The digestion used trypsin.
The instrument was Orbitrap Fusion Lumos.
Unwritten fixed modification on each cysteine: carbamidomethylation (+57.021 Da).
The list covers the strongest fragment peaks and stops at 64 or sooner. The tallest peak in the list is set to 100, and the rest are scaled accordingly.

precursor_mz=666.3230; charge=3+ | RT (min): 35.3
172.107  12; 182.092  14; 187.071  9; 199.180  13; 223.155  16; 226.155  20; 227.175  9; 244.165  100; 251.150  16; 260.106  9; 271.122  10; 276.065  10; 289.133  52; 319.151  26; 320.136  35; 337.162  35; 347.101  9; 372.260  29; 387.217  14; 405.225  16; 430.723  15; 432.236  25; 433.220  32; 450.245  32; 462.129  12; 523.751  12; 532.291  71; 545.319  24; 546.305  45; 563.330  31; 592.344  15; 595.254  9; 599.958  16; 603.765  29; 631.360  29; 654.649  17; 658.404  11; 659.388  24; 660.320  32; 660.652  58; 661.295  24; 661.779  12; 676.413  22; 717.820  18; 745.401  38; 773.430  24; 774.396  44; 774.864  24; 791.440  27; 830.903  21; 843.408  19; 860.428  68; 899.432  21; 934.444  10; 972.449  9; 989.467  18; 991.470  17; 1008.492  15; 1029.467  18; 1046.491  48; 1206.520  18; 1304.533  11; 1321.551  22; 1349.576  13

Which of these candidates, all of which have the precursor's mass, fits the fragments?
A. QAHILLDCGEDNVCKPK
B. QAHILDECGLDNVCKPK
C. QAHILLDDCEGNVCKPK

Answer: A
Matching the b and y ions to the spectrum gives 21 for A, 14 for B and 16 for C.

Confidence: very strong
Annotation: y2 (244.17), y3 (372.26), y4 (532.29), y5 (631.36), y6 (745.40), y7 (860.43), y8 (989.47), y9 (1046.49), y9(2+) (523.75), y10 (1206.52), y10(2+) (603.77), y11 (1321.55), y12(2+) (717.82), y14(2+) (830.90), y15(2+) (899.43), y15(3+) (599.96), b3 (337.16), b4 (450.25), b5 (563.33), b6 (676.41), b7 (791.44), b9 (1008.49), y2-H2O (226.16), y7-NH3 (843.41), y8-NH3 (972.45), y9-NH3 (1029.47), y10-NH3(2+) (595.25), y11-NH3 (1304.53), b2-H2O (182.09), b3-H2O (319.15), b3-NH3 (320.14), b4-H2O (432.24), b4-NH3 (433.22), b5-H2O (545.32), b5-NH3 (546.31), b6-H2O (658.40), b6-NH3 (659.39), b7-H2O (773.43), b7-H2O(2+) (387.22), b8-NH3 (934.44), b9-NH3 (991.47), b12-NH3 (1349.58), a2 (172.11), precursor-H2O(3+) (660.32), precursor-NH3(3+) (660.65), GE internal (187.07), IL-CO internal (199.18), HI-CO internal (223.16), IL internal (227.18), HI internal (251.15), VC internal (260.11), DC internal (276.07), CK internal (289.13), CGE internal (347.10), DCGE internal (462.13)